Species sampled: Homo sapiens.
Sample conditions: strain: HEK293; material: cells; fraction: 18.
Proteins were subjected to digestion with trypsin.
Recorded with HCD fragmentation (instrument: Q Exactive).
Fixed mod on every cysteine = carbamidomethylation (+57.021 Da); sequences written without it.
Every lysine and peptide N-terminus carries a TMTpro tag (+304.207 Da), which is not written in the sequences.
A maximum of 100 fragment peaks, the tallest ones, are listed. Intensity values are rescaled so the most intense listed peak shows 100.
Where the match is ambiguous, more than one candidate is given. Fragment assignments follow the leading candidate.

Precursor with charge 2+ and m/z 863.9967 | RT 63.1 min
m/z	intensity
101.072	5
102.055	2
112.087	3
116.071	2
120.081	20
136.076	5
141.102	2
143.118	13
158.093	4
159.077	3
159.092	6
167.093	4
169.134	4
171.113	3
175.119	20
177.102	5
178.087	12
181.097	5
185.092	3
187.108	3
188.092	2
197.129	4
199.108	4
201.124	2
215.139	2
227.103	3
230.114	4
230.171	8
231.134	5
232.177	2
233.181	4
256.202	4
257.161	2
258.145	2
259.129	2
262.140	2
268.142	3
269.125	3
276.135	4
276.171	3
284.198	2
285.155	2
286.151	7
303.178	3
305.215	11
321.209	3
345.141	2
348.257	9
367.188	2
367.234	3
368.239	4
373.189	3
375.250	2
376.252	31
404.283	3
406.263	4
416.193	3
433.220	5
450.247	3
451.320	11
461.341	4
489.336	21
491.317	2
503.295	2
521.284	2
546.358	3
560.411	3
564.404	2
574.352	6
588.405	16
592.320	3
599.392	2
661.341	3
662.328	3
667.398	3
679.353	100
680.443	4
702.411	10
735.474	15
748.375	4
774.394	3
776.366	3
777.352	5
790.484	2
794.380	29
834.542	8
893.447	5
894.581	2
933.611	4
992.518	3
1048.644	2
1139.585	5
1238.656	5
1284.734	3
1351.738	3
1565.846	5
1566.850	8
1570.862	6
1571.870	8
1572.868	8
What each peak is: 175.12 y1; 303.18 y2; 450.25 y3; 521.28 y4; 592.32 y5; 679.35 y6; 794.38 y7; 893.45 y8; 992.52 y9; 1139.59 y10; 1238.66 y11; 1351.74 y12; 376.25 b1; 489.34 b2; 588.41 b3; 735.47 b4; 834.54 b5; 933.61 b6; 1048.64 b7; 158.09 y1-NH3; 286.15 y2-NH3; 433.22 y3-NH3; 661.34 y6-H2O; 662.33 y6-NH3; 776.37 y7-H2O; 777.35 y7-NH3; 348.26 a1; 461.34 a2; 560.41 a3; 159.08 internal SA; 230.11 internal SAA; 276.14 internal FQ; 345.14 internal DSAA; 101.07 immonium Q; 112.09 immonium R-NH3; 120.08 immonium F; 305.22 tag ion
First choice: AIVFVVDSAAFQR, 0.99
Mods: only the fixed ones
Elemental formula: C74[13C]7H128N18[15N]2O21
Theoretical neutral mass: 1725.9738 Da
Matched intensity: 60%
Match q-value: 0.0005
Protein match: Signal recognition particle receptor subunit beta (SRPRB, Q9Y5M8)
Measured neutral mass: 1725.979 Da